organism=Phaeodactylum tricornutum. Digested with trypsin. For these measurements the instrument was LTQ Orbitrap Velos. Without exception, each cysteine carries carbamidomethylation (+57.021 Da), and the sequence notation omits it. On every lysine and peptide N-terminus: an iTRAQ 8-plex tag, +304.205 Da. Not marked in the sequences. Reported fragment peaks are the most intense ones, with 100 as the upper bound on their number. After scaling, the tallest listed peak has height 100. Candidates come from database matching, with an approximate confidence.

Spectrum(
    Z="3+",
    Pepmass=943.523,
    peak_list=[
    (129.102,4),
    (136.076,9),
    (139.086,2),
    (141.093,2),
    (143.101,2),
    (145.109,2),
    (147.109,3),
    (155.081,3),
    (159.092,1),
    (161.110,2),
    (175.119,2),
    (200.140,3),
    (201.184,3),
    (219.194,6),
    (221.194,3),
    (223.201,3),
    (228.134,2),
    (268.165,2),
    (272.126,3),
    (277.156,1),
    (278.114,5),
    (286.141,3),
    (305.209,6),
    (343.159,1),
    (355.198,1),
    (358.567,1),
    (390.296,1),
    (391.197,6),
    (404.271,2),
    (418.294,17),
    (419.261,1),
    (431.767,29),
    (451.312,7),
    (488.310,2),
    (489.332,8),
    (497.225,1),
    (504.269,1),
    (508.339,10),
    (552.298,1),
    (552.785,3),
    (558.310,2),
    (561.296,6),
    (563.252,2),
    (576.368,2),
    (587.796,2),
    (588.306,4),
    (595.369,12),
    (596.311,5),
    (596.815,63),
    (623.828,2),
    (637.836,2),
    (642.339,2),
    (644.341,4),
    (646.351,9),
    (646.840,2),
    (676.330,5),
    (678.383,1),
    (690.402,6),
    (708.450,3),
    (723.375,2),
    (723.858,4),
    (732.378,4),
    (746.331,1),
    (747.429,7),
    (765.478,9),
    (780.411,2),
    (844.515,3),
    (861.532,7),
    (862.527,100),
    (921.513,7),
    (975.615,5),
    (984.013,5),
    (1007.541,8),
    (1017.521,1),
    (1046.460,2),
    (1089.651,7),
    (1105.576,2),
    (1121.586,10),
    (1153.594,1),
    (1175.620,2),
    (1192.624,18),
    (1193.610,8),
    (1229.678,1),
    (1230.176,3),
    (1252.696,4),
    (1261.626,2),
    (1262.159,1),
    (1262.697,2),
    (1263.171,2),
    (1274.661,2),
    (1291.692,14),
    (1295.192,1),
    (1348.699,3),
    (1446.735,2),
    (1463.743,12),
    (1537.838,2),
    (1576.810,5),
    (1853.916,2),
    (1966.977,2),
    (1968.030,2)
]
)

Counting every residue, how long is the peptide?
Peptide length = 22 residues.

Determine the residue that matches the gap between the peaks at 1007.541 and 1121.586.
The spacing of 114.045 matches asparagine (N), whose residue mass is 114.043.

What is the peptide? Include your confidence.
IASNGPYNAVGDLYNIPGLSGK
Probability correct: 0.99
Not ruled out: none

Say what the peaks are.
y1 451.312, y2 508.339, y3 595.369, y4 708.450, y5 765.478, y6 862.527, y6 2+ 431.767, y7 975.615, y7 2+ 488.310, y8 1089.651, y9 1252.696, y12 1537.838, b1 418.294, b2 489.332, b3 576.368, b4 690.402, b5 747.429, b7 1007.541, b8 1121.586, b9 1192.624, b10 1291.692, b11 1348.699, b12 1463.743, b13 1576.810, b15 1853.916, y6-H2O 844.515, y16-NH3 1968.030, y16-H2O 2+ 984.013, b10-NH3 1274.661, b12-NH3 1446.735, a1 390.296, GP internal 155.081, NI-CO internal 200.140, NI internal 228.134, IPG internal 268.165, LY internal 277.156, YN internal 278.114, GDL internal 286.141, AVGD internal 343.159, PGLS internal 355.198, LYN internal 391.197, imm(Y) 136.076, cleaved tag 305.209

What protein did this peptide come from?
Photosystem II extrinsic protein U, chloroplastic (psbU, Q84XB6), residues 95 to 116.